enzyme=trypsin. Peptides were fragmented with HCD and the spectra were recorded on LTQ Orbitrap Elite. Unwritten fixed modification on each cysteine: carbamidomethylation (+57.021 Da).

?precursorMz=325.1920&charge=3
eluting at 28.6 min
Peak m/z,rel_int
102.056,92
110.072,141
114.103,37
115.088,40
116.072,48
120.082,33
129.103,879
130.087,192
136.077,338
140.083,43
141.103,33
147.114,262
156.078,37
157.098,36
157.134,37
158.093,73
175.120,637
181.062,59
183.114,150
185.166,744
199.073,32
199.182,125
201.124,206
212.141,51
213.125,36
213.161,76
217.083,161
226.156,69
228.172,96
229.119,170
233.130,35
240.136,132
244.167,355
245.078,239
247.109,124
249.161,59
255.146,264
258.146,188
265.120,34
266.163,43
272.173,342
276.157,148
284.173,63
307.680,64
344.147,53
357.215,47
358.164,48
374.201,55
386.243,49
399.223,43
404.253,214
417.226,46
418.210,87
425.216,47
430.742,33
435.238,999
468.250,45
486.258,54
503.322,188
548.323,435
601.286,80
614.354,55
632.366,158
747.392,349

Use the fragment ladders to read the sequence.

The neutral mass is 972.554 Da for the 3+ precursor at m/z 325.1920.

We read the y series from the C-terminus, starting from water plus a proton (19.018):
y1 147.114: +128.096 = K
y2 276.157: +129.043 = E
y3 404.253: +128.096 = K
y4 503.322: +99.069 = V
y5 632.366: +129.044 = E
y6 747.392: +115.026 = D
The last y ion falls 226.17 short of MH+, which corresponds to perhaps L/I + L/I

Combined: [226.17 Da]DEVKEK. These steps give only the mass of each gap.

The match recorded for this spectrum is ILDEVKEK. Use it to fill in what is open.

226.17: IL, 226.168 by calculation
Total: 972.549 Da calculated, 972.554 Da from the precursor.

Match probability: 99%
Explained peaks: y1-18 = 129.103 | y6 = 747.392 | y1 = 147.114 | y3 = 404.253 | y1-17 = 130.087 | y2-18 = 258.146 | y4 = 503.322 | y5 = 632.366 | y2 = 276.157 | a2 = 199.182 | immonium E = 102.056 | y5-18^2 = 307.680 | y6^2 = 374.201 | y5-18 = 614.354 | internal EVKE = 486.258 | internal DEV = 344.147 | y3-18 = 386.243 | internal LDE = 358.164 | internal EVK = 357.215 | y7^2 = 430.742